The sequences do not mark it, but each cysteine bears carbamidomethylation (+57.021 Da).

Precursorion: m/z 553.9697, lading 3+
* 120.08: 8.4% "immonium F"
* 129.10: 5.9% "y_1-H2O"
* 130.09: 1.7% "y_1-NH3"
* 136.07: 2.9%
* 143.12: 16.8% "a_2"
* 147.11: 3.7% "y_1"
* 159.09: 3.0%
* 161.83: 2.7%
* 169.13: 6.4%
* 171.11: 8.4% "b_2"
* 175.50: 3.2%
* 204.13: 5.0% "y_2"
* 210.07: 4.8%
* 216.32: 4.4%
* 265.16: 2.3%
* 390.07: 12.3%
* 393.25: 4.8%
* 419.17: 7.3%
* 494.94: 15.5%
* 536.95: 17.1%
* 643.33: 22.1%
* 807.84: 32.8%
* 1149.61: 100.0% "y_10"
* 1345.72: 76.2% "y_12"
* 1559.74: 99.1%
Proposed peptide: GLGSPVFDKLEAELGK, fairly confident, 90%
Molecular formula: C75H122N18O24 | Error: -0.4 ppm | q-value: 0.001 | Source protein: Chorismate synthase (CHLRE_03g145747v5, A0A2K3DVB7) | Species: Chlamydomonas reinhardtii | Measured neutral mass: 1658.887 Da | Residues whose order the peaks leave open: G1-L2, G3-S4, P5-V6, F7-L14

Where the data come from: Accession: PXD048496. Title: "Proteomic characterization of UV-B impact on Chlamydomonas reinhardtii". The sample analysed here came from Chlamydomonas reinhardtii. Conditions of this sample: material: cells, membrane-enriched pellet; treatment: UV-B; time: 16 h; medium: High Salt Medium. Proteolytic enzyme: trypsin. Spectra from Q Exactive HF.